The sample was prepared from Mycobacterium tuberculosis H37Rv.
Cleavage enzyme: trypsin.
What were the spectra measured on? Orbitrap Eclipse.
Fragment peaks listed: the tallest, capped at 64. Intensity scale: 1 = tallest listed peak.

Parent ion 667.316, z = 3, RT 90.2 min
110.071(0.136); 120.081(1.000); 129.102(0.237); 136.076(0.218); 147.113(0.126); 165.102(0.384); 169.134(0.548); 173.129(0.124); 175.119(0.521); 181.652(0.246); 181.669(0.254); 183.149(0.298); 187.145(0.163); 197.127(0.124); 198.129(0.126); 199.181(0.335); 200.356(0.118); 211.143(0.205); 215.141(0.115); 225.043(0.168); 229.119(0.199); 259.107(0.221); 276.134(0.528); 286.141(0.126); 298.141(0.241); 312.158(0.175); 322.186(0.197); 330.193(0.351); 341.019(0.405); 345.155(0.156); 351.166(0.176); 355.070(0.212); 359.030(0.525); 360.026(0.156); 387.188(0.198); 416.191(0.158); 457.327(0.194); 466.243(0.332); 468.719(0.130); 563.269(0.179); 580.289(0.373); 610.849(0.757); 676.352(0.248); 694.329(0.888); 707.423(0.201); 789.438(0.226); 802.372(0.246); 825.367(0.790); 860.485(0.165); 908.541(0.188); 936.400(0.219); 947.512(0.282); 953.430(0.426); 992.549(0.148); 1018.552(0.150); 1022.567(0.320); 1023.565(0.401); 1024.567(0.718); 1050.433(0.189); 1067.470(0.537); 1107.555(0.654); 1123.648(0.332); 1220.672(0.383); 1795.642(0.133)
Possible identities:
1. FQSALDGTLNQMNNGSFR, 99%
Calculated mass: 1998.9218 Da | Matched intensity: 36% | Bonds covered: 9 of 17 | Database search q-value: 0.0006 | Observed mass: 1998.926 Da | Residues the ladder does not order: F1-Q2, S3-L9, G15-S16
Fragment assignments: 175.119 = y1 +R, 322.186 = y2 +F, 466.243 = y4 +GS, 580.289 = y5 +N, 694.329 = y6 +N, 825.367 = y7 +M, 953.430 = y8 +Q, 1067.470 = y9 +N, 276.134 = b2 +FQ, 936.400 = y8-17, 1050.433 = y9-17, 259.107 = b2-17, 345.155 = b3-18, 416.191 = b4-18, 802.372 = b8-18, 286.141 = int LDG, 120.081 = imm F
Likely interfering peptide: DSLASTLVAATER [z=2] - 387.188 = b4, 860.485 = y8, 947.512 = y9, 1018.552 = y10